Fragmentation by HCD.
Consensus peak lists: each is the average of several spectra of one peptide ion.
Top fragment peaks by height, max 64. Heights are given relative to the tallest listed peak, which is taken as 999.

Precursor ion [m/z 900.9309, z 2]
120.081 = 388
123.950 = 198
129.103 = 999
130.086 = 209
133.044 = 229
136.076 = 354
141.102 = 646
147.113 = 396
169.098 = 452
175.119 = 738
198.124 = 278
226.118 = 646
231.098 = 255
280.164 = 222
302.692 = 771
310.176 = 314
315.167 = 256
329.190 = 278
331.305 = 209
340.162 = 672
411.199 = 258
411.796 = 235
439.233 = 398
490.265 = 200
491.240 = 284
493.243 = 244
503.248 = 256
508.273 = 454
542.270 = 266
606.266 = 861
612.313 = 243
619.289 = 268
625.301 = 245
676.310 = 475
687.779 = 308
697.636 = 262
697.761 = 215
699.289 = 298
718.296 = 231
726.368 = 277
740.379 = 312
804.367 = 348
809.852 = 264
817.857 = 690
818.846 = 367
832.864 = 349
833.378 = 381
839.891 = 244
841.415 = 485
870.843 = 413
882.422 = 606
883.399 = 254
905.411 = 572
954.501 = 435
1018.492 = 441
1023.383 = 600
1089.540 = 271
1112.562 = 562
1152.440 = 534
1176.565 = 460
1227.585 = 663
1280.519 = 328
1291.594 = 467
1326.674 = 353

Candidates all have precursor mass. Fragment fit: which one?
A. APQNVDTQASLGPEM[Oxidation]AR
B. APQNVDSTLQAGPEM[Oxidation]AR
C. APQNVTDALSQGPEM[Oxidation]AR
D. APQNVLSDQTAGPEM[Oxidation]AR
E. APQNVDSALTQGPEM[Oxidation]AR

APQNVDSALTQGPEM[Oxidation]AR, labeled E.

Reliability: 99%
Fragment assignments: y(1) = 175.119, y(5) = 619.289, y(6) = 676.310, y(7) = 804.367, y(8) = 905.411, y(9) = 1018.492, y(10) = 1089.540, y(11) = 1176.565, y(12) = 1291.594, b(2) = 169.098, b(4) = 411.199, b(6) = 625.301, y(3)-CH4SO = 329.190, y(6)-CH4SO = 612.313, y(7)-CH4SO = 740.379, y(8)-CH4SO = 841.415, y(9)-CH4SO = 954.501, y(11)-CH4SO = 1112.562, y(12)-CH4SO = 1227.585, y(13)-CH4SO = 1326.674, b(5)-NH3 = 493.243, a(2) = 141.102, int(PQN) = 340.162, int(PQNV) = 439.233